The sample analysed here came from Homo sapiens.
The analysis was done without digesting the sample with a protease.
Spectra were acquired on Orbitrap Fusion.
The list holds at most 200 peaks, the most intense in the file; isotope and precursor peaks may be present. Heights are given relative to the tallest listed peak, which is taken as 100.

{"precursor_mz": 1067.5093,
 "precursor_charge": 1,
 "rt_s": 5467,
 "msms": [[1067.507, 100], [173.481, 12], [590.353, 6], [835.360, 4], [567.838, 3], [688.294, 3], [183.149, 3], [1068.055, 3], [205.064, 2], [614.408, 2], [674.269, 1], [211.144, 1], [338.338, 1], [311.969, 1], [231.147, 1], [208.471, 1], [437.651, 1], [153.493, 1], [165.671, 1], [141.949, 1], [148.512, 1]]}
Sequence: GM[Oxidation]ASDPIFTL (90%)
Modifications: oxidation on M2 | Elemental formula: C47H74N10O16S | Monoisotopic mass: 1066.5005 Da | Mass error: +1.4 ppm | Explained intensity: 77% | Protein match: Solute carrier family 22 member 17 (SLC22A17, Q8WUG5) | Position in protein: 111-120 | Organism: Homo sapiens | Measured neutral mass: 1066.502 Da | Residues the ladder does not order: G1-M2, A3-D5, P6-I7, T9-L10
Assigned peaks: 590.35 y5 | 205.06 b2 | 688.29 b7 | 835.36 b8 | 1067.51 parent